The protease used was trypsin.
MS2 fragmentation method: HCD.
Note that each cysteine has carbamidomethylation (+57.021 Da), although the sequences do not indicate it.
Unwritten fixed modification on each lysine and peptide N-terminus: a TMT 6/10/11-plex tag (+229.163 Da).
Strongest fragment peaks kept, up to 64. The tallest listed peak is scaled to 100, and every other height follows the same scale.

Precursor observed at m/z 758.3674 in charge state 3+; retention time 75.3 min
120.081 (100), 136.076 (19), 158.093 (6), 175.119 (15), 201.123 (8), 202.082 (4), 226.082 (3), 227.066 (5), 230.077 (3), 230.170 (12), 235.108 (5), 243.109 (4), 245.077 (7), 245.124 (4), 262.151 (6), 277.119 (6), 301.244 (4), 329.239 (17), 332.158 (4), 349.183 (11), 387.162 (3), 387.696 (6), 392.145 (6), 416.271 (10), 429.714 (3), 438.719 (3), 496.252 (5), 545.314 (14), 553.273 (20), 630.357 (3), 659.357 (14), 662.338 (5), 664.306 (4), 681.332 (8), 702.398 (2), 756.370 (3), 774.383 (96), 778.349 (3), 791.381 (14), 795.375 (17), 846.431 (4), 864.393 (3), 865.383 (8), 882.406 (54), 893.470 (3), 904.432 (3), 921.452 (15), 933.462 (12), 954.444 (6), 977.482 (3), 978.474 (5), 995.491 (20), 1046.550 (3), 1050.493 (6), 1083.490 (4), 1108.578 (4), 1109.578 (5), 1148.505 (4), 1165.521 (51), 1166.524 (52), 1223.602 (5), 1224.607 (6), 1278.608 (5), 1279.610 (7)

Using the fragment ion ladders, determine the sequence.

Converting the precursor at m/z 758.3674 (3+) to neutral mass gives 2272.080 Da.

y series, read from the C-terminus, starting from water plus a proton (19.018):
y1 175.119: +156.101 = R
y2 262.151: +87.032 = S
y3 349.183: +87.032 = S
y4 496.252: +147.069 = F
y5 553.273: +57.021 = G
y6 681.332: +128.059 = Q
y7 795.375: +114.043 = N
y8 882.406: +87.031 = S
y9 995.491: +113.085 = L/I
y10 1108.578: +113.087 = L/I
y11 1223.602: +115.024 = D
Beyond the last y ion, up to the whole peptide (MH+): 1049.49 = a gap (residues unknown)

b-ion ladder, read starting at the N-terminus, from a single proton (1.007):
b1 329.239: +328.232 = V with the terminal +229.16
b2 416.271: +87.032 = S
b3 545.314: +129.043 = E
b4 659.357: +114.043 = N
b5 774.383: +115.026 = D
b6 921.452: +147.069 = F
b7 1050.493: +129.041 = E
b8 1165.521: +115.028 = D
b9 1278.608: +113.087 = L/I

The matching sequence is VSENDFEDLLSNQGFSSR, which has a calculated mass of 2272.081 Da. Telling L from I takes more than these masses.

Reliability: 0.99
Matched peaks:
120.081 → immonium F
774.383 → b5
882.406 → y8
1166.524 → b8 13C
1165.521 → b8
995.491 → y9
553.273 → y5
329.239 → b1
795.375 → y7
921.452 → b6
175.119 → y1
545.314 → b3
659.357 → b4
230.170 → tag ion
349.183 → y3
416.271 → b2
201.123 → internal-LS
681.332 → y6
865.383 → y8-NH3
1279.610 → b9 13C
245.077 → internal-ED
1050.493 → b7
277.119 → internal-FE
392.145 → internal-DFE
1224.607 → y11 13C
262.151 → y2
158.093 → y1-NH3
227.066 → internal-ED-H2O
1223.602 → y11
235.108 → internal-FS
978.474 → y9-NH3
1109.578 → y10 13C
496.252 → y4
1278.608 → b9
301.244 → a1
664.306 → y6-NH3
332.158 → y3-NH3
245.124 → y2-NH3
1108.578 → y10
1148.505 → b8-NH3
243.109 → internal-NQ
202.082 → internal-SN
778.349 → y7-NH3
756.370 → b5-H2O
904.432 → b6-NH3
230.077 → internal-ND
387.162 → internal-SNQG
864.393 → y8-H2O
977.482 → y9-H2O